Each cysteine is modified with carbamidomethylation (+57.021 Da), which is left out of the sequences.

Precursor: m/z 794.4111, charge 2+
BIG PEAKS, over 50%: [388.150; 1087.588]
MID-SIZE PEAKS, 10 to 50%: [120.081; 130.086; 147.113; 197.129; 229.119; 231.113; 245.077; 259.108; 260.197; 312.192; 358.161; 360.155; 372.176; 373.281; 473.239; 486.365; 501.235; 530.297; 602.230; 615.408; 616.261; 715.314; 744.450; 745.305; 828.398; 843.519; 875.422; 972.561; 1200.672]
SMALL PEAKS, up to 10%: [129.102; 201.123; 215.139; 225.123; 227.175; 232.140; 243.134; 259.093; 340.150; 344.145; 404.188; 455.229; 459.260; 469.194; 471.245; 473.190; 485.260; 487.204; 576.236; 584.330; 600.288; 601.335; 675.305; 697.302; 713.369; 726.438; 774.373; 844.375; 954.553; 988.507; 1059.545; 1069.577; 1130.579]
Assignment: [-17.0265]-QFEIDEVEELLLK [very high, 99%]
PTMs: cyclisation to pyroglutamate on the N-terminus
Molecular formula: C73H114N14O25
Calculated monoisotopic mass: 1586.8080 Da
Precursor error: -0.2 ppm
Bonds covered: 11 of 12
Protein match: DNA topoisomerase (topB, Q0K5G1)
Protein positions: 661-673
Protein's organism: Cupriavidus necator
Residues the ladder does not order: Q1-F2
Peak identities: F immonium = 120.081; y1-H2O = 129.102; y1-NH3 = 130.086; y1 = 147.113; ID-CO internal = 201.123; EI-CO internal = 215.139; EI-H2O internal = 225.123; LL internal = 227.175; ID internal = 229.119; a2 = 231.113; EI internal = 243.134; DE internal = 245.077; EE internal = 259.093; b2 = 259.108; y2 = 260.197; EID-H2O internal = 340.150; DEV internal = 344.145; EID internal = 358.161; a3 = 360.155; EEL internal = 372.176; y3 = 373.281; b3 = 388.150; VEEL internal = 471.245; DEVE internal = 473.190; a4 = 473.239; EELL internal = 485.260; y4 = 486.365; EIDE internal = 487.204; b4 = 501.235; y5 = 615.408; b5 = 616.261; y6-H2O = 726.438; y6 = 744.450; b6 = 745.305; y7 = 843.519; b7 = 844.375; y8-H2O = 954.553; y8 = 972.561; y9-H2O = 1069.577; y9 = 1087.588; y10 = 1200.672

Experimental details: The sample was obtained from Cupriavidus necator H16. Experimental condition: strain: H16 (DSM 428); genome: GCA_000009285.2; material: whole cells; setting: chemostat steady state; medium: minimal medium, ammonium limitation (fructose carbon source); dilution rate: 0.25 per hour. Enzymatic digestion was performed using trypsin. For these measurements the instrument was Q Exactive HF and fragmentation was done by HCD.